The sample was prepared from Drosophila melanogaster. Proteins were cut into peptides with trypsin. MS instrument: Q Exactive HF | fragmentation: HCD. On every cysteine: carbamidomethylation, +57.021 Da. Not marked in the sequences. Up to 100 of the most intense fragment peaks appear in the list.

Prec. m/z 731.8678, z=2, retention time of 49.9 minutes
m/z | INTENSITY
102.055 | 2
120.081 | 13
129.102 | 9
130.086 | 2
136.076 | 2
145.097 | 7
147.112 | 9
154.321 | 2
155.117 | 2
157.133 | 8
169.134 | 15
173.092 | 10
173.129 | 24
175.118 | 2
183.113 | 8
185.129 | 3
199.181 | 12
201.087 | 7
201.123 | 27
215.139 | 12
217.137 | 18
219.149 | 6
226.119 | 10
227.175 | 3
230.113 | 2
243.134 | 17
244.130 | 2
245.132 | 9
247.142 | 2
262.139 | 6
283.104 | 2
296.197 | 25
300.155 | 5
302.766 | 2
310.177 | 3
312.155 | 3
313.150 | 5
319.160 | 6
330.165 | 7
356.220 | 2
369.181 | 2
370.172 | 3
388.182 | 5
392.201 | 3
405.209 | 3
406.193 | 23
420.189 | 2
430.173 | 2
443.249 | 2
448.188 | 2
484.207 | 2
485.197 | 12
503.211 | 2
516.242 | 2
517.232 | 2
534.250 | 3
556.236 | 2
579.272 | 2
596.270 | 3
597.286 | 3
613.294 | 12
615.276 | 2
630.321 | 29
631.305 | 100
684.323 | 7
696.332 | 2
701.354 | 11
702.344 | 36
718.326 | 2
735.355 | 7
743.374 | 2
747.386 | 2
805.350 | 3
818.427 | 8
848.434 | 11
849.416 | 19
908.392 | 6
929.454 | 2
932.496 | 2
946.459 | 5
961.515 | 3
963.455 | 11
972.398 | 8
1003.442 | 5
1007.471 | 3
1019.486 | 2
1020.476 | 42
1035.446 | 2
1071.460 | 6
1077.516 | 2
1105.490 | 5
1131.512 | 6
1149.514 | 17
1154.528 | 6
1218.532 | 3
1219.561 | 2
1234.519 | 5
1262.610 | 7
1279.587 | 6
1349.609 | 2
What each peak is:
mz,ion
147.112,y1
262.139,y2
319.160,y3
406.193,y4
534.250,y5
631.305,y6
702.344,y7
849.416,y8
963.455,y9
1020.476,y10
1149.514,y11
1262.610,y12
201.123,b2
443.249,b4
129.102,y1-H2O
130.086,y1-NH3
244.130,y2-H2O
388.182,y4-H2O
516.242,y5-H2O
517.232,y5-NH3
613.294,y6-H2O
684.323,y7-H2O
1003.442,y10-NH3
1131.512,y11-H2O
183.113,b2-H2O
296.197,b3-H2O
597.286,b6-NH3
743.374,b7-H2O
173.129,a2
215.139,internal LE-CO
226.119,internal PQ
243.134,internal LE
300.155,internal LEG
312.155,internal SLE-H2O
313.150,internal PQS
330.165,internal SLE
370.172,internal PQSG
485.197,internal PQSGN[+0.9840]
102.055,immonium E
120.081,immonium F
Shortlist: {"LSLEGNFAPQSGN[+0.9840]K": "secure, 99%"}
Mods: deamidation on N13
Calculated mass: 1461.7100 Da
Intensity explained: 64%
Backbone bonds with an ion: 12 of 13
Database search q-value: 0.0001
Measured neutral mass: 1461.721 Da
Residues the ladder does not order: L1-S2